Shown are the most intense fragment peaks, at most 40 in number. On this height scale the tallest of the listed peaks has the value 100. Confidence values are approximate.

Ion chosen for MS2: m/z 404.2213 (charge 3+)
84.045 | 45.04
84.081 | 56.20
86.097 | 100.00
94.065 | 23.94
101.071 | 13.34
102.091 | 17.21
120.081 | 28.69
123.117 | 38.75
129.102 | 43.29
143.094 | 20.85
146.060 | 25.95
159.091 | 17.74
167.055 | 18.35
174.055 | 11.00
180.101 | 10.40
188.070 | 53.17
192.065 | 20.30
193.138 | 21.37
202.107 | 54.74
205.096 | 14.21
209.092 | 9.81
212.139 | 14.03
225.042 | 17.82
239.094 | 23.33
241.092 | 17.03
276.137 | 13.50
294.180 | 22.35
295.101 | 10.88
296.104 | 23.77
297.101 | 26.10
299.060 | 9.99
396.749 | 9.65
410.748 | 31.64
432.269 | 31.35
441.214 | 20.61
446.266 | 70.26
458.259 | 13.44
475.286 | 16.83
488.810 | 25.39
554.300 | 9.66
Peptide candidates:
1. KTLDQAIM(ox)KF (confidence 0.90)
Modifications: oxidation on M8 | Elemental formula: C54H91N13O16S | Monoisotopic mass: 1209.6427 Da | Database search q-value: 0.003 | Protein's organism: Homo sapiens | Measured neutral mass: 1209.642 Da | Residues the ladder does not order: K1-D4, Q5-A6, K9-F10
Assigned peaks:
mz,ion
84.045,immonium Q-17
84.081,immonium K-17
86.097,immonium L/I
101.071,immonium Q
120.081,immonium F
212.139,b2-18
294.180,y2
441.214,y3
458.259,b4
554.300,y4

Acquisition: Source species: Homo sapiens. The workflow contained no protease digestion step. Source instrument: Q Exactive HF.